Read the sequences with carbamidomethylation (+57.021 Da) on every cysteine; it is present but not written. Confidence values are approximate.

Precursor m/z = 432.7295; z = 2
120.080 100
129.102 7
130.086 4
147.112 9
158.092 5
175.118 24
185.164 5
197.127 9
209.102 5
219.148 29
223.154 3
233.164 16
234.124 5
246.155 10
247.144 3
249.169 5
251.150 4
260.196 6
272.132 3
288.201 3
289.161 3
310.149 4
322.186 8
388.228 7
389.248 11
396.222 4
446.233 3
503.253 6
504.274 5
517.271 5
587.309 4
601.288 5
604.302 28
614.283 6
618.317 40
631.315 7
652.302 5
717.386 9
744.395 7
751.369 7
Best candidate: FVNDTLR
Est. probability: 90%
Lower-ranked matches: FLNASANK (5%)
More than one peptide fits the precursor and some of the fragments.
Modifications: none | Elemental formula: C38H61N11O12 | Monoisotopic mass: 863.4501 Da | Error: -6.6 ppm | Share of listed intensity explained: 55%
Ions assigned for the leading candidate:
120.080	Imm-F
618.317	y(5)
219.148	a(2)
175.118	y(1)
389.248	y(3)
717.386	y(6)
158.092	y(1)-NH3
601.288	y(5)-NH3
504.274	y(4)
288.201	y(2)
247.144	b(2)

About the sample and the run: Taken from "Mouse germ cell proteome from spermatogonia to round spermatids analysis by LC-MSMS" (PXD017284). In terms of species, the sample is from Mus musculus. Sample details: material: male germ cells; fraction: fraction 2. The enzyme used for digestion was trypsin. MS instrument: Q Exactive HF | fragmentation: HCD.